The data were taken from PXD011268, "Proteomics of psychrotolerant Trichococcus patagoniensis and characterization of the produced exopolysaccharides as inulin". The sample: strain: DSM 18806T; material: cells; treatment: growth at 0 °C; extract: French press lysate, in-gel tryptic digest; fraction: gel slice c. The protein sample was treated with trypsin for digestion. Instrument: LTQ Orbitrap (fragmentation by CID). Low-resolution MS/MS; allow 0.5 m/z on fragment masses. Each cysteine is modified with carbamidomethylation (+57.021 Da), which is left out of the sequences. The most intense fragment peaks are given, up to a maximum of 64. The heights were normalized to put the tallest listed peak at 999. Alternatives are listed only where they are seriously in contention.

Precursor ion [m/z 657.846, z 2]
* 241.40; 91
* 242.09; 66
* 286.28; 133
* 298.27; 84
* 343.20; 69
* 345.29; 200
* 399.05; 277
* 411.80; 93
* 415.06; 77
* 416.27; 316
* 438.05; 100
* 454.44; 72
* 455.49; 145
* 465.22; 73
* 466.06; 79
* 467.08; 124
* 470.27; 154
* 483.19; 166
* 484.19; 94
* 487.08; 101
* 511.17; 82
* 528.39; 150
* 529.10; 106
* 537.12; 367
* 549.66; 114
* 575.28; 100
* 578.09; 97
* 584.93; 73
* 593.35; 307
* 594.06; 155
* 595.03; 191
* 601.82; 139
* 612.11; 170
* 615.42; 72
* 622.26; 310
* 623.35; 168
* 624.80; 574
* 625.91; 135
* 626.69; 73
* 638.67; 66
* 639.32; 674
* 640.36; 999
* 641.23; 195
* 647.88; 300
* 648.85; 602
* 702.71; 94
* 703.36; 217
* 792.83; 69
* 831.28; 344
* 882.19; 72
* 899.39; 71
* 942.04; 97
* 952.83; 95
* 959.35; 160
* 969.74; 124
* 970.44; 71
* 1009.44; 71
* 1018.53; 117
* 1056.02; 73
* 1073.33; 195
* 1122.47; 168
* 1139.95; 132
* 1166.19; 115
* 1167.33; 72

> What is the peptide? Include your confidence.
* GAINQQTDAAGLR (secure, 99%)

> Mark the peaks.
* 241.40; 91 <?>
* 242.09; 66 <b3>
* 286.28; 133 <?>
* 298.27; 84 <?>
* 343.20; 69 <y7-H2O 2+>
* 345.29; 200 <y3>
* 399.05; 277 <y4-NH3>
* 411.80; 93 <?>
* 415.06; 77 <?>
* 416.27; 316 <y4 or y8 2+>
* 438.05; 100 <?>
* 454.44; 72 <?>
* 455.49; 145 <?>
* 465.22; 73 <?>
* 466.06; 79 <b5-H2O>
* 467.08; 124 <b5-NH3>
* 470.27; 154 <?>
* 483.19; 166 <?>
* 484.19; 94 <?>
* 487.08; 101 <y5>
* 511.17; 82 <?>
* 528.39; 150 <?>
* 529.10; 106 <?>
* 537.12; 367 <y10 2+>
* 549.66; 114 <?>
* 575.28; 100 <?>
* 578.09; 97 <?>
* 584.93; 73 <?>
* 593.35; 307 <?>
* 594.06; 155 <b6-H2O or y11 2+>
* 595.03; 191 <b6-NH3>
* 601.82; 139 <?>
* 612.11; 170 <b6>
* 615.42; 72 <?>
* 622.26; 310 <?>
* 623.35; 168 <?>
* 624.80; 574 <?>
* 625.91; 135 <?>
* 626.69; 73 <?>
* 638.67; 66 <?>
* 639.32; 674 <?>
* 640.36; 999 <?>
* 641.23; 195 <?>
* 647.88; 300 <?>
* 648.85; 602 <parent-H2O 2+>
* 702.71; 94 <?>
* 703.36; 217 <y7>
* 792.83; 69 <?>
* 831.28; 344 <y8>
* 882.19; 72 <b9-NH3>
* 899.39; 71 <b9>
* 942.04; 97 <?>
* 952.83; 95 <?>
* 959.35; 160 <y9>
* 969.74; 124 <?>
* 970.44; 71 <b10>
* 1009.44; 71 <b11-H2O>
* 1018.53; 117 <?>
* 1056.02; 73 <?>
* 1073.33; 195 <y10>
* 1122.47; 168 <b12-H2O>
* 1139.95; 132 <?>
* 1166.19; 115 <?>
* 1167.33; 72 <?>